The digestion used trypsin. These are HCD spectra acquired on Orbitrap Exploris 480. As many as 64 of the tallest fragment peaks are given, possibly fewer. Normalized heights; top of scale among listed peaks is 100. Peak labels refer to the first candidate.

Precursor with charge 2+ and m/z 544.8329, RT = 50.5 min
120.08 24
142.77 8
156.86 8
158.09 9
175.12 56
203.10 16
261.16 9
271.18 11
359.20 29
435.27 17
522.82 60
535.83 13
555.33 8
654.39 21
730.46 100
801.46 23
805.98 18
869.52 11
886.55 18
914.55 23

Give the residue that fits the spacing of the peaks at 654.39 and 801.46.
The separation is 147.07, consistent with phenylalanine (F) at residue mass 147.07.

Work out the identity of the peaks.
175.12 y1; 435.27 y3; 730.46 y6; 886.55 y7; 203.10 b2; 359.20 b3; 555.33 b5; 654.39 b6; 801.46 b7; 914.55 b8; 158.09 y1-NH3; 271.18 y2-NH3; 535.83 prec-H2O++; 261.16 int. FL; 120.08 imm. F

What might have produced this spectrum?
TTRPVVFLR
How sure: 0.99
Other contenders: none close

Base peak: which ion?
You are looking at y6 at m/z 730.46, which corresponds to the last 6 residues (PVVFLR), charge 1+.